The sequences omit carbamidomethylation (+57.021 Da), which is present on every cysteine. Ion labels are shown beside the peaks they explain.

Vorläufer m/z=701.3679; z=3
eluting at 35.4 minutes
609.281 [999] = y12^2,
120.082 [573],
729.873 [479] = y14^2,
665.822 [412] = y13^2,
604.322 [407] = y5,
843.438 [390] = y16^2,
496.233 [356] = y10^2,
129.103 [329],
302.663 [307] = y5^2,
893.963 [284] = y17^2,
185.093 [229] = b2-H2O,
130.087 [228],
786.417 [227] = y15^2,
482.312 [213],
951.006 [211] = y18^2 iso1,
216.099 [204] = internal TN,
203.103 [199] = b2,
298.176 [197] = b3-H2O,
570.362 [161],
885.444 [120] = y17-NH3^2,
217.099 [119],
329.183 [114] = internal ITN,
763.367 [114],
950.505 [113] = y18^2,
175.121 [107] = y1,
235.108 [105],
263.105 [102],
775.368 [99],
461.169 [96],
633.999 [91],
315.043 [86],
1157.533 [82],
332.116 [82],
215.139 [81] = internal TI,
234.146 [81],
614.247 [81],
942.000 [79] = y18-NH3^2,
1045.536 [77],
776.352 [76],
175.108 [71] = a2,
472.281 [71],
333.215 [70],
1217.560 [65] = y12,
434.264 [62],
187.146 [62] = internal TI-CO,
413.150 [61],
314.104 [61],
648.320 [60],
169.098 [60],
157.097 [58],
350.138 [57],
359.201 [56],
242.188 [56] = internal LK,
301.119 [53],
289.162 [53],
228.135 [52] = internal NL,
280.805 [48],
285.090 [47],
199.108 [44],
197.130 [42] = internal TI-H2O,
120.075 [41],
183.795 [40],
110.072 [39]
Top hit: TTITNLKIPEGGTGDSGRER
Est. probability: 0.99
Formula: C86H148N28O33
Precursor mass error: +2.6 ppm
Stretches of unproven order: P9-E10, G11-D15, S16-E19

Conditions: The sample was sourced from Homo sapiens. Proteins were cut into peptides with trypsin. Fragmented using HCD.